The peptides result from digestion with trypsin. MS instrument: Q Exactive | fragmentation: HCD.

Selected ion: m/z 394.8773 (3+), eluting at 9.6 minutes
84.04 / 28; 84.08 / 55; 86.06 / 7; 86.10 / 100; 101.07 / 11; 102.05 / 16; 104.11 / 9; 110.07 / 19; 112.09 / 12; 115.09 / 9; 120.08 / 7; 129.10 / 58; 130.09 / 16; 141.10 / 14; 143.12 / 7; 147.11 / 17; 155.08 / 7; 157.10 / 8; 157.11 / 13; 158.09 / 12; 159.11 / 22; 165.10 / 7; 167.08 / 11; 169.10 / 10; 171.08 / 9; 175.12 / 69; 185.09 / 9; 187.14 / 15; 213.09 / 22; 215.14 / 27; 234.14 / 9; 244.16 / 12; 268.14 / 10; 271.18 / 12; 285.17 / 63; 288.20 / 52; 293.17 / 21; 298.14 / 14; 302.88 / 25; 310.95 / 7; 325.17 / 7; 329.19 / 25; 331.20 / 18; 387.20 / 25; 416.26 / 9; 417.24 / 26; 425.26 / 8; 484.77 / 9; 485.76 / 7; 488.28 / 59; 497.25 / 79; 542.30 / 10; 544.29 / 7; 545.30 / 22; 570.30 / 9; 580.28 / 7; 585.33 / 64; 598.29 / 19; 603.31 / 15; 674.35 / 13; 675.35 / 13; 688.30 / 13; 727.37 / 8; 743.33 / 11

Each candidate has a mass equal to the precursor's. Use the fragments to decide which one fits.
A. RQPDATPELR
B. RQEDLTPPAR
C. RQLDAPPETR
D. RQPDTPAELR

It's D: RQPDTPAELR.

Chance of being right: 99%
Peak annotations: 175.12: y1 +R | 288.20: y2 +L | 417.24: y3 +E | 488.28: y4 +A | 585.33: y5 +P | 293.17: y5^2+ | 285.17: b2 +RQ | 497.25: b4 +PD | 598.29: b5 +T | 157.11: y1-H2O | 158.09: y1-NH3 | 271.18: y2-NH3 | 268.14: b2-NH3 | 580.28: b5-H2O | 570.30: a5 | 141.10: int PA-CO | 169.10: int PA | 185.09: int PD-CO | 213.09: int PD | 298.14: int PAE | 84.04: Imm-E-H2O | 86.10: Imm-L/I | 101.07: Imm-Q | 102.05: Imm-E | 112.09: Imm-R-NH3